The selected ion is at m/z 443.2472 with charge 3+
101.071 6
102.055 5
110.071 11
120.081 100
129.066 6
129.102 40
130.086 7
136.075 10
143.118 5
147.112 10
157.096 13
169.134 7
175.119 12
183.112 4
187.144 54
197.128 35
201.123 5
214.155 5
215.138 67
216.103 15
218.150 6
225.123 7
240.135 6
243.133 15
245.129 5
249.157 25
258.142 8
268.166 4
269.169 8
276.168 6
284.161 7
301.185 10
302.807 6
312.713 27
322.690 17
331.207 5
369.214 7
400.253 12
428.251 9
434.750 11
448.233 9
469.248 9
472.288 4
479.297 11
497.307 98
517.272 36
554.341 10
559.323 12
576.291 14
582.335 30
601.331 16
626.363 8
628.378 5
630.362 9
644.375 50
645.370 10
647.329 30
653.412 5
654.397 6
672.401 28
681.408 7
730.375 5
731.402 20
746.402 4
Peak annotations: b5 582.335; y5 647.329; y4 576.291; y1 175.119; a5 554.341; b4 469.248; y3 448.233; b6 681.408; a1 101.071; a6 653.412; y6 746.402
Match: QRPSLVAQC(+57.02)LR
Confidence: high
Other contenders: none
Modified residues: carbamidomethylation on C9 | Molecular formula: C55H98N20O16S | Matched intensity: 13% | Cleavages seen: 6 of 10 | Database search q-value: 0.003 | Protein: E3 ubiquitin-protein ligase HECTD3 (Hectd3, Q3U487) | Residues: 451-461 | Organism: Mus musculus | Order not shown by the fragments: Q1-S4, C9-L10

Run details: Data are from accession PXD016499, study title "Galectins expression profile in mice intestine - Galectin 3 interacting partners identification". The sample derives from Mus musculus. Conditions of this sample: strain: C57BL/6; material: jejunum enterocytes. Proteolysis: trypsin. Fragmentation was done with HCD.